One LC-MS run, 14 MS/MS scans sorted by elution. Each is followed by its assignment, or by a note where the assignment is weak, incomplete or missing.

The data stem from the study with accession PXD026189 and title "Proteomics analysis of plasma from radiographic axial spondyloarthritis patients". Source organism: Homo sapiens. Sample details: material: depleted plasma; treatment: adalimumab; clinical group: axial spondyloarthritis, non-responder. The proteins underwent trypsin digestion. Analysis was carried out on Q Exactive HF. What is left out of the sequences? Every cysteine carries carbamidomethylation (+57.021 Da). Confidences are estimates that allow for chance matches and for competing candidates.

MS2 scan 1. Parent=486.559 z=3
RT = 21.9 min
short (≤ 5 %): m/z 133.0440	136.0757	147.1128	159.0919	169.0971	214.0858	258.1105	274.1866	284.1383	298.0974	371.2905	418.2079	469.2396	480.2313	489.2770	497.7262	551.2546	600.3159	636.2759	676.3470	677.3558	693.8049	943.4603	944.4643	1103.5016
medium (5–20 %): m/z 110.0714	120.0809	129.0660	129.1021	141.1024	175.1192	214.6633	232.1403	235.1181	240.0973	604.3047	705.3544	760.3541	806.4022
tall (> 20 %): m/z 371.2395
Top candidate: APWCHTTN[+0.9840]SQVR
How sure: 95%
Modified residues: deamidation on N8; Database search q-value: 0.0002; Protein's organism: Homo sapiens
Labelled peaks:
110.0714,H immonium
133.0440,C(cam) immonium
141.1024,a2
159.0919,W immonium
169.0971,b2
175.1192,y1
274.1866,y2
489.2770,y4
604.3047,y5
636.2759,y10-H2O²⁺
705.3544,y6
806.4022,y7
943.4603,y8
1103.5016,y9

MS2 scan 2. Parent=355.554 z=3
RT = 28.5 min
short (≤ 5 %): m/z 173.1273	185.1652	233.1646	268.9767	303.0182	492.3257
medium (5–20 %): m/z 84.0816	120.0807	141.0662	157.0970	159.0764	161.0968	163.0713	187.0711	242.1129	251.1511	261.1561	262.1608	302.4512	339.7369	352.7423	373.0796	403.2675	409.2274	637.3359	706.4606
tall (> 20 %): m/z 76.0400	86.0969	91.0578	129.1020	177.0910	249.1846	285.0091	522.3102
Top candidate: LKHLIVTPSG
How sure: 85%
Modified residues: none; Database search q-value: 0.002; Protein's organism: Homo sapiens
Labelled peaks:
76.0400,y1
84.0816,K-NH3 immonium
86.0969,L/I immonium
163.0713,y2
242.1129,y3-H2O
352.7423,b6²⁺
403.2675,b7²⁺
492.3257,b4

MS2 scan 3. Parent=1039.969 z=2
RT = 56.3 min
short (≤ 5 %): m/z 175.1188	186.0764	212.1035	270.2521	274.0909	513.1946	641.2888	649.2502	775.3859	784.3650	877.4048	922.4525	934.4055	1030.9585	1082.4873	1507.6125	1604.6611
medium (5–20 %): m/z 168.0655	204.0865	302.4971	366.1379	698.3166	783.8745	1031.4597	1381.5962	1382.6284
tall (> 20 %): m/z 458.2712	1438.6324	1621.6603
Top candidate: NPDADKGPW[+15.9949]CFTTDPSVR
How sure: 70%
Lower-ranked matches: NPDADKGP[+15.9949]WCFTTDPSVR - 5%
Labelled peaks (first sequence):
175.1188,y1
212.1035,b2
458.2712,y4
513.1946,b5
641.2888,b6
698.3166,b7
775.3859,y7
783.8745,y13²⁺
922.4525,y8
934.4055,y16²⁺
1030.9585,p-H2O²⁺
1031.4597,p-NH3²⁺
1082.4873,y9
1381.5962,y11
1438.6324,y12
1604.6611,b14-NH3
1621.6603,b14

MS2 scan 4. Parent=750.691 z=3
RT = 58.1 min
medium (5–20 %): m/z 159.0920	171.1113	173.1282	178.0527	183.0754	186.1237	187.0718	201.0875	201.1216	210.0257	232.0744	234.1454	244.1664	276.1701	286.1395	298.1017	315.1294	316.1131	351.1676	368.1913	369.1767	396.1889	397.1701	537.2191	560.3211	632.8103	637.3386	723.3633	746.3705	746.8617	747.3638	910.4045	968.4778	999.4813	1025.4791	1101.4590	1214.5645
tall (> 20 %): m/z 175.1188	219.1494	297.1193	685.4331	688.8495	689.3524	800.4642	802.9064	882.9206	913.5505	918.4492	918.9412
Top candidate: EANVACLDLGFQ[+0.9840]QGADTQRR
How sure: 25%
Lower-ranked matches: EANVACLDLGFQQ[+0.9840]GADTQRR - 25%; EANVACLDLGFQQGADTQ[+0.9840]RR - 10%; EANVACLDLGFQQGADTQRR isolated at M+1 - 10%
Labelled peaks (first sequence):
175.1188,y1
183.0754,b2-H2O
201.0875,b2
286.1395,int DLG
297.1193,b3-H2O
298.1017,b3-NH3
315.1294,b3
396.1889,b4-H2O
397.1701,b4-NH3
560.3211,y4
632.8103,y11²⁺
689.3524,y12²⁺
746.8617,y13²⁺
747.3638,y13²⁺ 13C
918.9412,y16²⁺
968.4778,y17²⁺
1025.4791,y18²⁺

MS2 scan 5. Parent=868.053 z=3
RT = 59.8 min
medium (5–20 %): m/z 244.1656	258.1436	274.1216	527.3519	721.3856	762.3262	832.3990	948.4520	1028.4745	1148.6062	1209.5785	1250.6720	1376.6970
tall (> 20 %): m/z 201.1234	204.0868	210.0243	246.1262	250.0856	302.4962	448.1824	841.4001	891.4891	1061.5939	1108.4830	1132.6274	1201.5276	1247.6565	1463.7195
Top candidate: SLGECCDVEDSTTCFN[+0.9840]AKGPLLK
How sure: 85%
Modified residues: deamidation on N16; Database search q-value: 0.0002; Protein's organism: Homo sapiens
Labelled peaks:
201.1234,b2
258.1436,b3
527.3519,y5
832.3990,y15-H2O²⁺
841.4001,y15²⁺
948.4520,y17²⁺
1028.4745,y18²⁺
1108.4830,y19²⁺
1148.6062,y10

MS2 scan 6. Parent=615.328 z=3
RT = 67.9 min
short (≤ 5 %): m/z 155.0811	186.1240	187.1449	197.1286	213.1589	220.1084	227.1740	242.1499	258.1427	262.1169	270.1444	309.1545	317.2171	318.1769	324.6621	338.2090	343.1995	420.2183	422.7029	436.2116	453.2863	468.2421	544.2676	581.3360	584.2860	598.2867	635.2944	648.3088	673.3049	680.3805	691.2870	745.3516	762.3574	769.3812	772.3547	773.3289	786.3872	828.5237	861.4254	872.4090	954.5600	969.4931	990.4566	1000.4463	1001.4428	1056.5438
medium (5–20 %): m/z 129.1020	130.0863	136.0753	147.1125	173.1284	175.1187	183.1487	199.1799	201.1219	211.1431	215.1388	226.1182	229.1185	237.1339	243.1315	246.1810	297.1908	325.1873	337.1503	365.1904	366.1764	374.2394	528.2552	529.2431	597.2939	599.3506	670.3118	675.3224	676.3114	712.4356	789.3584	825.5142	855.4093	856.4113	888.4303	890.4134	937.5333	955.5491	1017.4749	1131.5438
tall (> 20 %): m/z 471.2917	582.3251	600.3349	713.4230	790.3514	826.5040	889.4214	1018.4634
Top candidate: VHQ[+0.9840]YFNVELIQPGAVK isolated at M+1
How sure: 55%
Lower-ranked matches: VHQ[+0.9840]YFNVELIQ[+0.9840]PGAVK - 20%; VHQYFN[+0.9840]VELIQ[+0.9840]PGAVK - 15%
Protein's organism: Homo sapiens
Labelled peaks (first sequence):
129.1020,y1-H2O
130.0863,y1-NH3
136.0753,Y immonium
147.1125,y1
155.0811,int PG
199.1799,int LI-CO
201.1219,int VE-CO
215.1388,int EL-CO
226.1182,int QP
227.1740,int LI
229.1185,int VE
237.1339,b2
242.1499,int IQ
243.1315,int EL
246.1810,y2
262.1169,int FN
317.2171,y3
325.1873,int PGAV
366.1764,b3
374.2394,y4
436.2116,b7-H2O²⁺
471.2917,y5
529.2431,b4
582.3251,y6-NH3
599.3506,y6
648.3088,a5
676.3114,b5
712.4356,y7
762.3574,a6
773.3289,b6-NH3
790.3514,b6
825.5142,y8
861.4254,a7
889.4214,b7
937.5333,y9-NH3
954.5600,y9
1000.4463,b8-H2O
1001.4428,b8-NH3
1018.4634,b8
1131.5438,b9

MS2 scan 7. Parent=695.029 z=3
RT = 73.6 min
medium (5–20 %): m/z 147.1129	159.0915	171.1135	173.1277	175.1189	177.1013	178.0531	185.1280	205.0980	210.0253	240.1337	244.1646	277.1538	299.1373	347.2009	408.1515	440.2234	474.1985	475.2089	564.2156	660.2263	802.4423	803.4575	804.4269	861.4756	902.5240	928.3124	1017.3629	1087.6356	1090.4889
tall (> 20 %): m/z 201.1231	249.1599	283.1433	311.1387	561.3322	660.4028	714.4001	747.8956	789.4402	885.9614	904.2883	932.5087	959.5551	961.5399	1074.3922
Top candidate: FYYIYN[+0.9840]EKGLEVTITAR isolated at M+2
How sure: 90%
Modified residues: deamidation on N6; Protein's organism: Homo sapiens
Labelled peaks:
171.1135,int GL
173.1277,int VT-CO
175.1189,y1
201.1231,int VT
249.1599,int YI-CO
277.1538,int YI
283.1433,a2
311.1387,b2
347.2009,y3
474.1985,b3
561.3322,y5
660.4028,y6
747.8956,y13²⁺
789.4402,y7
804.4269,y14²⁺
885.9614,y15²⁺
902.5240,y8
959.5551,y9
1087.6356,y10

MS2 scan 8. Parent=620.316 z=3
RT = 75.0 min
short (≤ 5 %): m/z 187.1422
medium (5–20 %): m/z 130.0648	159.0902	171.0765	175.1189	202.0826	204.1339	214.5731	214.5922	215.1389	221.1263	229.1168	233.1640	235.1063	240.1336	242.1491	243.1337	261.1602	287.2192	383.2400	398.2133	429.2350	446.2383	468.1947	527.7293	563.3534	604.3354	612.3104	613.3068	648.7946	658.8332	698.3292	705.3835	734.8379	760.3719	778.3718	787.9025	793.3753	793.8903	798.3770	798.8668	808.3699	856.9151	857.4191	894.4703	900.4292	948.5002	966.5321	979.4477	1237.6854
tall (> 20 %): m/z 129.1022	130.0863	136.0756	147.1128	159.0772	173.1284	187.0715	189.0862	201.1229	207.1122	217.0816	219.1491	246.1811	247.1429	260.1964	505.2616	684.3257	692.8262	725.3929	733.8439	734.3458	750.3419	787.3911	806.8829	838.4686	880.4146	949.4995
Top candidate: DAVEKPQEFTIVAFVK + a potassium ion in place of a proton (+37.956 Da) (site open)
How sure: 90%
Protein's organism: Homo sapiens
Labelled peaks:
129.1022,y1-H2O
130.0863,y1-NH3
147.1128,y1
159.0772,a2
187.0715,b2
246.1811,y2
468.1947,b8²⁺
563.3534,y5
648.7946,b11²⁺
658.8332,y11²⁺
698.3292,b12²⁺
733.8439,b13²⁺
734.3458,b13²⁺ 13C
798.3770,b14-H2O²⁺
798.8668,b14-NH3²⁺
856.9151,b15²⁺
857.4191,b15²⁺ 13C

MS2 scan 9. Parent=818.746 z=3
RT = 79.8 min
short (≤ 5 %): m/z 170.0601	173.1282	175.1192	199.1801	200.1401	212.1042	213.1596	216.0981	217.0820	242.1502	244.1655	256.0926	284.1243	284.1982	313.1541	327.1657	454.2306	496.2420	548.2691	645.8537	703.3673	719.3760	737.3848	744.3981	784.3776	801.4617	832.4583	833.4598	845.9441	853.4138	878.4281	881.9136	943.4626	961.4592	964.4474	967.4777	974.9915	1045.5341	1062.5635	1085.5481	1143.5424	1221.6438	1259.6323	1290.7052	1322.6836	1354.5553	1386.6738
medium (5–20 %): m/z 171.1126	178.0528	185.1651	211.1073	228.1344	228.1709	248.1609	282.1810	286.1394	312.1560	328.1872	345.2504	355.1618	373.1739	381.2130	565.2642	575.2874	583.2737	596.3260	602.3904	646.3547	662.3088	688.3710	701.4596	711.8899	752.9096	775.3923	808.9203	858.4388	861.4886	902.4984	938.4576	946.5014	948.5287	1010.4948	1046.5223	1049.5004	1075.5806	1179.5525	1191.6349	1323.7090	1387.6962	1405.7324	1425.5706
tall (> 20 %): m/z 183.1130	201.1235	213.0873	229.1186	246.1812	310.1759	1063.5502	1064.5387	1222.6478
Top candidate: EVVADSVWVDVKDSCM[+15.9949]GTLVVK isolated at M+2
How sure: 60%
Labelled peaks:
173.1282,y3²⁺
201.1235,a2
211.1073,b2-H2O
228.1709,y2-H2O
229.1186,b2
246.1812,y2
286.1394,int VAD
310.1759,b3-H2O
328.1872,b3
345.2504,y3
373.1739,int VADS
381.2130,b4-H2O
496.2420,b5-H2O
583.2737,b6-H2O
946.5014,y9-CH4SO
1010.4948,y9

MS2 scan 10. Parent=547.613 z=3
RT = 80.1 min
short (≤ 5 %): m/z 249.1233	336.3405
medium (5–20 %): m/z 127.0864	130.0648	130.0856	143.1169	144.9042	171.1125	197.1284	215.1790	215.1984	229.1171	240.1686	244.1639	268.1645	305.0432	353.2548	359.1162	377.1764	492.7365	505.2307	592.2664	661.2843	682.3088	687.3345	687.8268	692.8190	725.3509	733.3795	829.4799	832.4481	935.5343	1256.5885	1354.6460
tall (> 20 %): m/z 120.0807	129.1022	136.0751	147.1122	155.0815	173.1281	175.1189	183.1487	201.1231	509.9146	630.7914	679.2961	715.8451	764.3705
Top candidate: IPGIFELGISSQSDR + a sodium ion in place of a proton (+21.982 Da) (site open)
How sure: 90%
Protein's organism: Homo sapiens
Labelled peaks:
120.0807,F immonium
127.0864,int PG-CO
143.1169,int GI-CO
155.0815,int PG
171.1125,int GI
173.1281,int IS-CO
175.1189,y1
183.1487,a2
201.1231,int IS
240.1686,a3
268.1645,b3
377.1764,y3
505.2307,y4
509.9146,y14³⁺
592.2664,y5
630.7914,y11²⁺
661.2843,y6-H2O
679.2961,y6
687.3345,y12²⁺
715.8451,y13²⁺
764.3705,y14²⁺

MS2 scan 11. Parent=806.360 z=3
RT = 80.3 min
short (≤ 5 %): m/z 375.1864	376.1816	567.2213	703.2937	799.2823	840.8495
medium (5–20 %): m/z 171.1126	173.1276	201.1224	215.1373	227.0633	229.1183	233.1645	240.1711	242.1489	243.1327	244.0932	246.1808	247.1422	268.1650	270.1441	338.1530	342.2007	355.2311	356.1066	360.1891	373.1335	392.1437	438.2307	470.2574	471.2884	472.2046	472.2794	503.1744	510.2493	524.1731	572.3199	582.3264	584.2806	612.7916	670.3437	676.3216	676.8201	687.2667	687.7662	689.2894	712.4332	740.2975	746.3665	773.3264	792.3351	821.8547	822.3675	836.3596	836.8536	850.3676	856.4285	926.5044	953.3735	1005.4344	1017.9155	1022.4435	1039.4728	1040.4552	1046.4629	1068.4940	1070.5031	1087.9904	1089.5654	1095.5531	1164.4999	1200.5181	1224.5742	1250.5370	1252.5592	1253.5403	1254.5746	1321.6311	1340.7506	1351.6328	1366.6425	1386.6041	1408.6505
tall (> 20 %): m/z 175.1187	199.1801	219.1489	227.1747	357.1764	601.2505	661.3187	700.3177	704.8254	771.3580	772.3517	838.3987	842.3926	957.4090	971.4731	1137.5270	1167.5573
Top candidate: LLQDEFPGIPSPLDAAVECHR plus an iron(III) ion in place of three protons (+52.911 Da), site not determined
How sure: 90%
Protein's organism: Homo sapiens
Labelled peaks:
171.1126,int GI
175.1187,y1
199.1801,a2
201.1224,int LD-CO
227.1747,b2
229.1183,int LD
242.1489,int LQ
244.0932,int QD
268.1650,int PGI
355.2311,b3
357.1764,int LQD
470.2574,b4
472.2046,y3
584.2806,y10²⁺
601.2505,y4
676.3216,y12²⁺
676.8201,y12²⁺ 13C
700.3177,y5
771.3580,y6
799.2823,b6
842.3926,y7
957.4090,y8
1070.5031,y9
1167.5573,y10
1250.5370,b11
1254.5746,y11
1351.6328,y12

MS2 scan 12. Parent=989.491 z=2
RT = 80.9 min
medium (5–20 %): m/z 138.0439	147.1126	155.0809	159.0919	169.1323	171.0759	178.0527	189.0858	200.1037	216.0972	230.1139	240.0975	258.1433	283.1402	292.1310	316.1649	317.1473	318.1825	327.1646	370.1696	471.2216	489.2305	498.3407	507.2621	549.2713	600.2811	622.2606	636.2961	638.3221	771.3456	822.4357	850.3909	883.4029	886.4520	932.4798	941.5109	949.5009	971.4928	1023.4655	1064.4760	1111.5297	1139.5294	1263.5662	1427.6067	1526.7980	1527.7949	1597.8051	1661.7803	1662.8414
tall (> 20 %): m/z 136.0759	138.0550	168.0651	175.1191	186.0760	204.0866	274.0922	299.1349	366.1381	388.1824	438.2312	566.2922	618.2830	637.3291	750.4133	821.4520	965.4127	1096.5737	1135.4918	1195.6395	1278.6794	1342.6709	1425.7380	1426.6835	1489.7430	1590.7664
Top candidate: STQATFM[+15.9949]VFQALAQYQK
How sure: 99%
Modified residues: oxidation on M7; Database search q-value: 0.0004
Labelled peaks:
136.0759,Y immonium
147.1126,y1
171.0759,b2-H2O
189.0858,b2
200.1037,int QA
230.1139,int TQ
258.1433,y2-NH3
292.1310,int QY
299.1349,b3-H2O
317.1473,b3
370.1696,b4-H2O
388.1824,b4
438.2312,y3
471.2216,b5-H2O
489.2305,b5
549.2713,y4-NH3
566.2922,y4
618.2830,b6-H2O
636.2961,b6
637.3291,y5
750.4133,y6
821.4520,y7
886.4520,y15-H2O²⁺
932.4798,y8-NH3
949.5009,y8
1096.5737,y9
1139.5294,b10-H2O
1195.6395,y10
1278.6794,y11-CH4SO
1342.6709,y11
1489.7430,y12
1526.7980,y13-CH4SO

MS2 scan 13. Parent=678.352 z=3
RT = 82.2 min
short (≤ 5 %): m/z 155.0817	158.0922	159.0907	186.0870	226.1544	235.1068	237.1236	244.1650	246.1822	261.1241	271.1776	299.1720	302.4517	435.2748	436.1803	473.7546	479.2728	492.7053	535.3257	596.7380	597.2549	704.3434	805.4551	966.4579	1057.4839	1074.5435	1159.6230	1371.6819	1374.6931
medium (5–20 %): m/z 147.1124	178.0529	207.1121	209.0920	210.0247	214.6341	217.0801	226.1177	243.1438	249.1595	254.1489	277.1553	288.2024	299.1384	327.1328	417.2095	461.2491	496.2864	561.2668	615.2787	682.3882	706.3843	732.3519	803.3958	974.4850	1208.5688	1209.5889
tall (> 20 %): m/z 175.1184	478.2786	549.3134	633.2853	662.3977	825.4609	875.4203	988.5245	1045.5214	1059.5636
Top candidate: NKPGVYTDVAYYLAW[+3.9949]IR
How sure: 90%
Modified residues: oxidation to kynurenine on W15; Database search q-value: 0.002; Protein's organism: Homo sapiens
Labelled peaks:
155.0817,int PG
158.0922,y1-NH3
159.0907,W immonium
175.1184,y1
207.1121,int AY-CO
217.0801,int TD
226.1177,b2-NH3
226.1544,int KP
235.1068,int AY
243.1438,b2
249.1595,int YL-CO
254.1489,int PGV
271.1776,y2-NH3
277.1553,int YL
288.2024,y2
299.1384,int YY-CO
327.1328,int YY
417.2095,int PGVY
461.2491,y3-NH3
478.2786,y3
496.2864,b5
549.3134,y4
633.2853,int PGVYTD
662.3977,y5
825.4609,y6
875.4203,b8
974.4850,b9
988.5245,y7
1045.5214,b10
1059.5636,y8
1371.6819,b12
1374.6931,y11

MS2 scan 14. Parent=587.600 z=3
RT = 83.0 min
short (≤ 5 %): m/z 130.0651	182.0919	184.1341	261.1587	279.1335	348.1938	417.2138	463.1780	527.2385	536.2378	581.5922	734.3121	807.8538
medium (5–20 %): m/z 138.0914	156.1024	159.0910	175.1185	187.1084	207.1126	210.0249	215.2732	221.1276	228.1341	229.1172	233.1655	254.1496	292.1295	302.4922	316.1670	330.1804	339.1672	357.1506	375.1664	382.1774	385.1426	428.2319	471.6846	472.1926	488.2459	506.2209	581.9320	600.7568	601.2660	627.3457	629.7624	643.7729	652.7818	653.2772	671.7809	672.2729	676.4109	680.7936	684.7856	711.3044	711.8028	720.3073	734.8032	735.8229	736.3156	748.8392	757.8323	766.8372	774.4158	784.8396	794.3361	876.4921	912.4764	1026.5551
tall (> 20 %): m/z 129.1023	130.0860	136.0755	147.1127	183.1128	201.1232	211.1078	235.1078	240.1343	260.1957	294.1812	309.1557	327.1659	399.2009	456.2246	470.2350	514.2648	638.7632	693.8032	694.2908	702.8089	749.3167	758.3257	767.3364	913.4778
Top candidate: EVQGFESATFLGYFK plus a calcium ion in place of two protons (+37.947 Da), site not determined
How sure: 90%
Labelled peaks:
129.1023,y1-H2O
130.0860,y1-NH3
136.0755,Y immonium
147.1127,y1
201.1232,a2
211.1078,b2-H2O
229.1172,b2
294.1812,y2
339.1672,b3-H2O
514.2648,y4
581.5922,p-H2O³⁺
627.3457,y5
693.8032,y12-H2O²⁺
694.2908,y12-NH3²⁺
702.8089,y12²⁺
757.8323,y13-H2O²⁺
758.3257,y13-NH3²⁺
766.8372,y13²⁺
767.3364,y13²⁺ 13C
774.4158,y6
807.8538,y14-NH3²⁺